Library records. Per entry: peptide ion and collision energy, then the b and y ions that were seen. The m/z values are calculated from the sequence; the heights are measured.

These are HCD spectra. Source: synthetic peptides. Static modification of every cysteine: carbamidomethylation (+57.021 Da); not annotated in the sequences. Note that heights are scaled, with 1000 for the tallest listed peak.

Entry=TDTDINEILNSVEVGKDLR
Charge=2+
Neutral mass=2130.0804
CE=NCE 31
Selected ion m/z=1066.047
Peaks
175.119 157 "y1"
217.082 262 "b2"
288.203 762 "y2"
318.130 49 "b3"
403.230 140 "y3"
433.157 551 "b4"
531.325 37 "y4"
546.241 194 "b5"
588.346 386 "y5"
660.284 56 "b6"
687.415 257 "y6"
789.326 342 "b7"
793.431 140 "y14^2"
816.457 323 "y7"
849.973 110 "y15^2"
902.410 179 "b8"
907.486 35 "y16^2"
915.526 187 "y8"
958.010 180 "y17^2"
1002.558 380 "y9"
1015.494 67 "b9"
1116.601 792 "y10"
1229.685 1000 "y11"
1342.769 443 "y12"
1471.812 208 "y13"
1585.854 476 "y14"
1698.938 21 "y15"
1843.892 28 "b17"
//

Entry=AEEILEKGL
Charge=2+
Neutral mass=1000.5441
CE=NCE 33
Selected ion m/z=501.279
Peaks
132.102 49 "y1"
189.123 59 "y2"
201.087 1000 "b2"
280.176 78 "y5^2"
317.218 637 "y3"
330.130 491 "b3"
336.718 24 "y6^2"
401.239 2 "y7^2"
443.214 76 "b4"
446.261 368 "y4"
465.761 3 "y8^2"
556.298 11 "b5"
559.345 451 "y5"
672.429 188 "y6"
685.340 5 "b6"
801.472 185 "y7"
870.457 16 "b8"
930.514 14 "y8"
//

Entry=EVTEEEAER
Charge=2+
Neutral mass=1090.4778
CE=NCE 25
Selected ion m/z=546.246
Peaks
175.119 90 "y1"
229.118 318 "b2"
304.162 100 "y2"
330.166 44 "b3"
375.199 243 "y3"
381.667 23 "y6^2"
432.191 554 "y7^2"
481.725 18 "y8^2"
504.241 356 "y4"
588.251 18 "b5"
633.284 664 "y5"
762.326 298 "y6"
863.374 1000 "y7"
//

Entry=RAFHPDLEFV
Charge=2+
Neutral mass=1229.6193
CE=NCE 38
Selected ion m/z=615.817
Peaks
118.086 31 "y1"
265.155 80 "y2"
305.166 8 "b5^2"
362.680 1000 "b6^2"
375.214 76 "b3"
419.222 113 "b7^2"
483.743 112 "b8^2"
512.273 544 "b4"
557.277 9 "b9^2"
724.353 213 "b6"
837.437 34 "b7"
966.479 96 "b8"
//

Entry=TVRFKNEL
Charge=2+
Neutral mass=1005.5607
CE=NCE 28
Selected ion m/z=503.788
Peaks
132.102 17 "y1"
201.123 34 "b2"
261.145 13 "y2"
316.698 6 "b5^2"
357.224 42 "b3"
373.719 52 "b6^2"
375.187 17 "y3"
403.730 8 "y6^2"
438.240 235 "b7^2"
453.264 11 "y7^2"
503.282 20 "y4"
504.293 1000 "b4"
632.388 136 "b5"
650.351 18 "y5"
746.431 70 "b6"
806.452 51 "y6"
875.473 17 "b7"
905.520 4 "y7"
//

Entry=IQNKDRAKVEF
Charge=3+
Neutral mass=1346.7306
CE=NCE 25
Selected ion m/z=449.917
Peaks
166.086 301 "y1"
242.150 187 "b2"
295.129 27 "y2"
356.193 22 "b3"
375.219 81 "y6^2"
378.212 17 "b6^2"
394.197 14 "y3"
413.730 6 "b7^2"
432.732 39 "y7^2"
477.778 54 "b8^2"
484.288 5 "b4"
496.780 68 "y8^2"
522.292 6 "y4"
527.312 98 "b9^2"
553.801 1000 "y9^2"
591.833 386 "b10^2"
593.329 9 "y5"
599.315 25 "b5"
617.831 774 "y10^2"
749.430 8 "y6"
864.457 11 "y7"
992.552 6 "y8"
//